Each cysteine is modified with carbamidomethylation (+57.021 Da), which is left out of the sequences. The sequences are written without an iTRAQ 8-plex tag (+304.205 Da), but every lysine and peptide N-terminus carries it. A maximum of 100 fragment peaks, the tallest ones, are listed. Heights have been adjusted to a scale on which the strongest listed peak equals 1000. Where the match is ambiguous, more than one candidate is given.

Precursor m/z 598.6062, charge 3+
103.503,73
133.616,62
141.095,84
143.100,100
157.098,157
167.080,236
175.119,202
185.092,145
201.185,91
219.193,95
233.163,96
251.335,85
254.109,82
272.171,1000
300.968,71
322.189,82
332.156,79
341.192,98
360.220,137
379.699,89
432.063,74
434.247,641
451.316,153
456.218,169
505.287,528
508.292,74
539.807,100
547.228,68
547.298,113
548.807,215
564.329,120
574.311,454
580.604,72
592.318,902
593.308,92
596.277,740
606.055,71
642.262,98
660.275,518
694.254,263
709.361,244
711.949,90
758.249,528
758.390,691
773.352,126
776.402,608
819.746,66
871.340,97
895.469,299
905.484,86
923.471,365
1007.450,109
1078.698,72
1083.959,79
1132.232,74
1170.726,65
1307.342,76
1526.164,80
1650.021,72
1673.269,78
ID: EASPSFLGM(+15.99)DS(+79.97)PR
Certainty: near certain, 99%
Modifications: oxidation on M9 and phosphorylation on S11 | Formula: C66[13C]7H117N19[15N]O28PS | Calculated monoisotopic mass: 1792.8010 Da | Error: -2.3 ppm | Cleavages seen: 8 of 12
Peaks accounted for: 157.098 internal SP-CO, 167.080 internal SP-H2O, 175.119 y1, 185.092 internal SP, 272.171 y2, 332.156 internal PSF, 341.192 y3-H3PO4, 434.247 b1, 456.218 y4-H3PO4, 505.287 b2, 564.329 a3, 574.311 b3-H2O, 592.318 b3, 596.277 y11-H3PO4++, 660.275 y6-H3PO4, 694.254 y6-CH4SO, 758.249 y6, 758.390 b5-H2O, 773.352 y7-H3PO4, 776.402 b5, 871.340 y7, 895.469 a6, 923.471 b6, 1007.450 y9-H3PO4

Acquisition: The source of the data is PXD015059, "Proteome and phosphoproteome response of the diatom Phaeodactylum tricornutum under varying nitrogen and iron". The sample originates from Phaeodactylum tricornutum. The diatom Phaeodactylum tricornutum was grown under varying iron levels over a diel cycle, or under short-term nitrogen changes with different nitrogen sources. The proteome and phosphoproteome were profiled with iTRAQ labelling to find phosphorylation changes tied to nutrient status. Experimental condition: material: cells; fraction: fraction 2. The spectra were recorded on LTQ Orbitrap Velos.